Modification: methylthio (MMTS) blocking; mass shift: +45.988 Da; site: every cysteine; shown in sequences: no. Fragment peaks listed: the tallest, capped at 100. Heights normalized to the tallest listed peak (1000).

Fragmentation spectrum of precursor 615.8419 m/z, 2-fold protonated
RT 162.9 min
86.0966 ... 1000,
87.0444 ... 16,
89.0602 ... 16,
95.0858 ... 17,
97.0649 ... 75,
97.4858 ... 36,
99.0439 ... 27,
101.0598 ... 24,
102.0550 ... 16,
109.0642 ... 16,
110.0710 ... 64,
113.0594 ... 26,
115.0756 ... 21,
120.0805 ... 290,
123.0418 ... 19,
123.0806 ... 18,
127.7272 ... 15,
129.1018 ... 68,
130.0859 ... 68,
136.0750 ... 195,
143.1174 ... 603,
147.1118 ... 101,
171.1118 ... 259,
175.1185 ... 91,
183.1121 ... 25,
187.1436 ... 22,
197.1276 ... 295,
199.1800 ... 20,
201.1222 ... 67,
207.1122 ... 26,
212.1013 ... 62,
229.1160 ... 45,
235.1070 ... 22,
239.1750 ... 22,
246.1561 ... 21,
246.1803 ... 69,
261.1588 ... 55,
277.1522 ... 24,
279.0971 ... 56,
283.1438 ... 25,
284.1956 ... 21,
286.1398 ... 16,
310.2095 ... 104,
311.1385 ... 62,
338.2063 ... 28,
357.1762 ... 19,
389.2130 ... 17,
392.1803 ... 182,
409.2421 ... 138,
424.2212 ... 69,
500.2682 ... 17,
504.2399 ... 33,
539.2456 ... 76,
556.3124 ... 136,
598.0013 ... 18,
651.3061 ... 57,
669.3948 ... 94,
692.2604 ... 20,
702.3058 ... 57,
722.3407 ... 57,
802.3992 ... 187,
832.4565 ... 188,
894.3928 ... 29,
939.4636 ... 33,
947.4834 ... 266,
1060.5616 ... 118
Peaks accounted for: 147.1118 -> y1 +K; 246.1803 -> y2 +V; 409.2421 -> y3 +Y; 556.3124 -> y4 +F; 669.3948 -> y5 +L; 832.4565 -> y6 +Y; 947.4834 -> y7 +D; 1060.5616 -> y8 +L; 171.1118 -> b2 +GL; 284.1956 -> b3 +L; 129.1018 -> y1-H2O; 130.0859 -> y1-NH3; 143.1174 -> a2; 201.1222 -> internal-LD-CO; 229.1160 -> internal-LD; 261.1588 -> internal-LF; 277.1522 -> internal-YL; 279.0971 -> internal-DY; 283.1438 -> internal-FY-CO; 311.1385 -> internal-FY; 392.1803 -> internal-LDY; 424.2212 -> internal-YLF; 539.2456 -> internal-DYLF; 86.0966 -> imm(L/I); 120.0805 -> imm(F); 136.0750 -> imm(Y)
Sequence: GLLDYLFYVK
Certainty: secure
PTMs: none
Theoretical neutral mass: 1229.6696 Da
Mass error: -0.3 ppm
Taxon: Saccharomyces cerevisiae
Residues whose order the peaks leave open: G1-L2

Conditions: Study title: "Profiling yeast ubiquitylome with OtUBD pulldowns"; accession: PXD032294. The sample derives from Saccharomyces cerevisiae. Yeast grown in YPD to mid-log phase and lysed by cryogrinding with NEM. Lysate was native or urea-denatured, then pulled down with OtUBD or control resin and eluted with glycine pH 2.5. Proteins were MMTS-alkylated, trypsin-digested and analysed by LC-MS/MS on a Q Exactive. The sample: material: whole cell lysate, affinity pulldown eluate; medium: YPD; time: mid-exponential phase. Digest: trypsin. Instrument | Q Exactive.